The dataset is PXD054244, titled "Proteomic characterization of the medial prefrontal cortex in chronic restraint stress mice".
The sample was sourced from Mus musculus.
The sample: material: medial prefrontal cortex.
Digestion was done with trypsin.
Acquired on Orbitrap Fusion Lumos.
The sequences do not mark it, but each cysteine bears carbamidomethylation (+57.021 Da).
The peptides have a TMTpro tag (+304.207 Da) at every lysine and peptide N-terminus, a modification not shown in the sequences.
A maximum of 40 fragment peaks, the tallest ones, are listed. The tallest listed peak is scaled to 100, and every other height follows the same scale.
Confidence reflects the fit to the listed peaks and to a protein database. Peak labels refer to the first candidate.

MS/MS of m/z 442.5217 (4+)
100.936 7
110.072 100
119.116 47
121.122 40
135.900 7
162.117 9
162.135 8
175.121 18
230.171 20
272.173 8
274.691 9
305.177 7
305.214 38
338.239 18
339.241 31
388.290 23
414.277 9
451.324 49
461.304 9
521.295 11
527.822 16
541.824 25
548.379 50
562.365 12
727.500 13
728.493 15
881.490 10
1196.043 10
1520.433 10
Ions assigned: 110.072 immonium H; 274.691 y_2++; 451.324 y_1; 521.295 b_2; 541.824 b_4++; 548.379 y_2
Peptide: SEEKHPK 0.98
Modifications: only the fixed ones
Molecular formula: C60[13C]21H134N14[15N]6O22
Precursor error: +3.9 ppm
Matched intensity: 39%
Backbone bonds with an ion: 4 of 6
From protein: Small G protein signaling modulator 1 (Sgsm1, Q8BPQ7)
Measured neutral mass: 1766.058 Da